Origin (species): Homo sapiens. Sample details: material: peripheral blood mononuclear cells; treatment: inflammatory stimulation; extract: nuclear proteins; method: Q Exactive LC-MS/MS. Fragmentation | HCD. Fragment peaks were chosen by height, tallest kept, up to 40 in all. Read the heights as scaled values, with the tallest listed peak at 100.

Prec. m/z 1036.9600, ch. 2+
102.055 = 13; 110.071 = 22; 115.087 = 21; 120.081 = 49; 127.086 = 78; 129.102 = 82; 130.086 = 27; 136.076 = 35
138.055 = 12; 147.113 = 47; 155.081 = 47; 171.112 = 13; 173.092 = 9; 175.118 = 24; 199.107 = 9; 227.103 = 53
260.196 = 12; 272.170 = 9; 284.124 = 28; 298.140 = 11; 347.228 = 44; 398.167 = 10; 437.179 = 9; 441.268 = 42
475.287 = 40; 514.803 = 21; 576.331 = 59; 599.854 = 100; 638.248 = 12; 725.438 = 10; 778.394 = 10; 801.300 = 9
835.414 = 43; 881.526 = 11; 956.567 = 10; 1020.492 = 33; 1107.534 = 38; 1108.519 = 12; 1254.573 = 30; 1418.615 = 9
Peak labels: y1 147.113, y2 260.196, y3 347.228, y5 475.287, y6 576.331, y8 778.394, y9 835.414, y11 1020.492, y12 1107.534, b2 155.081, b3 284.124, b5 398.167, y1-H2O 129.102, y1-NH3 130.086, b6-H2O 437.179, b9-H2O 638.248, a2 127.086, int. PE-CO 199.107, int. PE 227.103, imm. E 102.055, imm. F 120.081, imm. Y 136.076
Candidate sequences: {"GPEGGGGGSYFSGQGSDTGASLK": "99%"}
Modifications: none; Precursor mass error: -1.4 ppm; Matched intensity: 67%; Organism: Homo sapiens; Measured neutral mass: 2071.905 Da; Stretches of unproven order: G1-P2, G6-F11, G13-Q14, S16-D17, G19-A20